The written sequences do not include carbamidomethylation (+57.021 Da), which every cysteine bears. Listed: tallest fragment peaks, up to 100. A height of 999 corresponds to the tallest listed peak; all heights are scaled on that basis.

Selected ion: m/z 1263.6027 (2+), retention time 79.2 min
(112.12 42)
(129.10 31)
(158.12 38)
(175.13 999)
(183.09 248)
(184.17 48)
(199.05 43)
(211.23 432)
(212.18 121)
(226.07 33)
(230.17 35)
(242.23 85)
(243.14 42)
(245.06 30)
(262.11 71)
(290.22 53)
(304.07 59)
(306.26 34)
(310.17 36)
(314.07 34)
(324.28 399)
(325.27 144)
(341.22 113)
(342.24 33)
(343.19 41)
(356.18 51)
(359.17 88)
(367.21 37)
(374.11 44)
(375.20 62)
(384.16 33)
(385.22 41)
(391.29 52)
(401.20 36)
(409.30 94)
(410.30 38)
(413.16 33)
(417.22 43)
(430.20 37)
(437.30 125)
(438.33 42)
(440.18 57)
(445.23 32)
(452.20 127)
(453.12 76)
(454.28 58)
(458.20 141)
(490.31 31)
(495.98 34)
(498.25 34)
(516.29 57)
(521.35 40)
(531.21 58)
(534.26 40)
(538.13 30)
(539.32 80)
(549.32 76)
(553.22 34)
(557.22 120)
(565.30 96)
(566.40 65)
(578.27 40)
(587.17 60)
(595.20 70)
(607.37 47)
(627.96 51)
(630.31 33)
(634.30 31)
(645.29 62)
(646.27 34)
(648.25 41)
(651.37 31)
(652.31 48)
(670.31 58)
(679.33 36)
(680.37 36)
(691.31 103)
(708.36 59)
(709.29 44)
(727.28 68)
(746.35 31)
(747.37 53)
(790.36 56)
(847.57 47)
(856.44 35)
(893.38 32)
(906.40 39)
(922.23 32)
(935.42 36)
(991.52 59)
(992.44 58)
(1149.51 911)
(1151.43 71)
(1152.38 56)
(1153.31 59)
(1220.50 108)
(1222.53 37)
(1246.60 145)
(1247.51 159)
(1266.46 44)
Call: IPLLQNGTFDFECGSTTNNLER
Chance of being right: 99%
Modified residues: only the fixed ones
Error: +2.1 ppm
Share of listed intensity explained: 50%
Bond coverage: 15 of 21
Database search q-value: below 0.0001
Explained peaks:
- 175.13: y1
- 1149.51: y20-H2O++
- 211.23: b2
- 324.28: b3
- 183.09: a2
- 1246.60: b11
- 437.30: b4
- 565.30: b5
- 409.30: a4
- 1151.43: y10
- 645.29: y5
- 708.36: a7
- 304.07: y2
- 991.52: y9
- 531.21: y4
- 1152.38: y10 13C
- 847.57: y7
- 417.22: y3
- 438.33: b4 13C
- 158.12: y1-NH3
- 679.33: b6
- 306.26: b3-H2O
- 646.27: y5 13C
- 746.35: y6
- 651.37: a6

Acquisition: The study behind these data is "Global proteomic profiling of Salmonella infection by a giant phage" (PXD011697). The sample originates from Salmonella phage SPN3US. The sample: material: cells; medium: M9CA medium with glucose. The protease here was trypsin. Source instrument: Orbitrap Fusion Lumos. Fragment m/z values are accurate only to about 0.5.